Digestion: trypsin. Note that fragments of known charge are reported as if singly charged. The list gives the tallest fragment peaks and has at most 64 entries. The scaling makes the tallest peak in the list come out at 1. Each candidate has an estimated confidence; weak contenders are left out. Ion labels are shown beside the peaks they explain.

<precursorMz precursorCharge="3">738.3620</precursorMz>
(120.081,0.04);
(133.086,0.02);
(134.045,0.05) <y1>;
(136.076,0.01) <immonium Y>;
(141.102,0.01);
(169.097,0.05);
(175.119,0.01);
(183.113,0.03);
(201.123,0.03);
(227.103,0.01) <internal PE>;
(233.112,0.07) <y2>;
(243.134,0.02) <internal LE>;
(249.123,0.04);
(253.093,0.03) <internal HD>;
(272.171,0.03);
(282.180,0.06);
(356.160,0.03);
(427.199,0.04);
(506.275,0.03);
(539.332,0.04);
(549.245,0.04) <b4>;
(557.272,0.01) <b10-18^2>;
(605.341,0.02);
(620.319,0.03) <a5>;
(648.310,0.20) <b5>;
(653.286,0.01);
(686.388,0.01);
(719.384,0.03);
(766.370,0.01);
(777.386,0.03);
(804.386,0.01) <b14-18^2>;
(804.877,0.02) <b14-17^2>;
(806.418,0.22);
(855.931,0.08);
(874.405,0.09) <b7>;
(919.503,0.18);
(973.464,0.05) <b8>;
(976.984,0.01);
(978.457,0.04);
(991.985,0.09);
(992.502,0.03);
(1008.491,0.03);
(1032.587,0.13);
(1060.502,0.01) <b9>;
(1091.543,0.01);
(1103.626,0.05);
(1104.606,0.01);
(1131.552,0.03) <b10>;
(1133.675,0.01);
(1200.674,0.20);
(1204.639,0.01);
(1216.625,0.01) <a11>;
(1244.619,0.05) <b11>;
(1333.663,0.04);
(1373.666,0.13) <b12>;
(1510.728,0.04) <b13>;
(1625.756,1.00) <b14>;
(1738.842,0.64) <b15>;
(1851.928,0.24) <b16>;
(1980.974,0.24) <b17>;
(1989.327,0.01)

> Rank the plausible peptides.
{"RDNYVPEVSALEHDIIEVD": "99%"}

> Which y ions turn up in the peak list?
y1 and y2.

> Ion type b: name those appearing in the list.
b4, b5, b7, b8, b9, b10, b11, b12, b13, b14, b15, b16 and b17.

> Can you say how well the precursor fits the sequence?
The m/z calculates to 738.3622, so the error is -0.3 ppm.

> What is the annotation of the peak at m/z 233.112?
The peak at m/z 233.112 is assigned to y2, which represents the last 2 residues (VD), charge 1+.